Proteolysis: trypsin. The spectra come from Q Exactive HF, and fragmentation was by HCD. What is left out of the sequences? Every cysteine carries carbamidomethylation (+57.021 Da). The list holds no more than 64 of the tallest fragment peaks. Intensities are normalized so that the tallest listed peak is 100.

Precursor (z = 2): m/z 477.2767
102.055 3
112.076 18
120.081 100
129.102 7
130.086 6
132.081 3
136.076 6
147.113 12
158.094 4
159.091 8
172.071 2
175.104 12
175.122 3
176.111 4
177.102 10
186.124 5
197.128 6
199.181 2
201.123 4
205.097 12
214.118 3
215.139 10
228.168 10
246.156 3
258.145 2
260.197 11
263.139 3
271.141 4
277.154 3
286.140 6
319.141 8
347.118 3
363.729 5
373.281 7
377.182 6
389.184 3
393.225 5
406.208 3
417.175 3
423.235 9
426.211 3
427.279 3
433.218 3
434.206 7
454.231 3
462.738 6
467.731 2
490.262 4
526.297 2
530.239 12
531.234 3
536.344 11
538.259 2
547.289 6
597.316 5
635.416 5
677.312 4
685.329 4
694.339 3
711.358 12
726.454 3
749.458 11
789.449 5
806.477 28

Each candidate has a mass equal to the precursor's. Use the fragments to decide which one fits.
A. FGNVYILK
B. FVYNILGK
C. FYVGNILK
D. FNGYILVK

A, which is FGNVYILK.

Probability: 99%
Ion assignments:
- 147.113: y(1)+
- 260.197: y(2)+
- 373.281: y(3)+
- 536.344: y(4)+
- 635.416: y(5)+
- 749.458: y(6)+
- 806.477: y(7)+
- 205.097: b(2)+
- 319.141: b(3)+
- 129.102: y(1)-H2O+
- 130.086: y(1)-NH3+
- 789.449: y(7)-NH3+
- 177.102: a(2)+
- 172.071: int(GN)
- 186.124: int(NV-CO)
- 214.118: int(NV)
- 263.139: int(VY)
- 271.141: int(GNV)
- 277.154: int(YI)
- 377.182: int(NVY)
- 434.206: int(GNVY)
- 120.081: immonium F
- 136.076: immonium Y